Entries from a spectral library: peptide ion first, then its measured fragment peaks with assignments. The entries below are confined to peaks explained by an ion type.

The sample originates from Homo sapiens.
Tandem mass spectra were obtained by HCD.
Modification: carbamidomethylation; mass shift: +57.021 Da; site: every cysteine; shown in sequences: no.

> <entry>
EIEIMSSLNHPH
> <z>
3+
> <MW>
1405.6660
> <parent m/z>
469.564
idx;mass;Relative intensity;ion
1;110.072;184;Imm-H
2;156.077;112;y1
3;191.085;125;internal MS-CO
4;215.139;999;a2
5;217.138;182;internal IM-CO
6;219.079;99;internal MS
7;225.124;250;b2-H2O
8;235.120;189;y2-H2O
9;243.134;239;b2
10;245.132;45;internal IM
11;252.109;43;internal NH
12;253.130;367;y2
13;309.161;50;y5^2
14;343.672;46;y6-H2O^2
15;352.676;156;y6^2
16;354.167;213;b3-H2O
17;396.193;327;y7^2
18;452.223;44;internal SLNH
19;461.714;259;y8^2
20;467.249;50;b4-H2O
21;504.229;202;y4
22;573.771;43;y10-H2O^2
23;574.272;44;y10-NH3^2
24;617.318;187;y5
25;704.349;388;y6
26;773.382;74;y7-H2O
27;791.379;631;y7
28;922.417;282;y8
$$$$
Match confidence: very strong

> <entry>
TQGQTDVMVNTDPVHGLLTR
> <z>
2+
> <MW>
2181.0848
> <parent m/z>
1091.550
idx;mass;Relative intensity;ion
1;175.120;80;y1
2;230.114;74;b2
3;389.251;77;y3
4;415.191;59;b4
5;559.358;387;y5
6;696.421;201;y6
7;712.322;62;b7-H2O
8;713.321;96;b7-NH3
9;843.377;62;b8-H2O
10;892.537;999;y8
11;960.443;74;b9
12;1108.603;92;y10
13;1222.655;326;y11
14;1290.555;91;b12
15;1321.730;166;y12
16;1452.763;228;y13
$$$$
Match confidence: very strong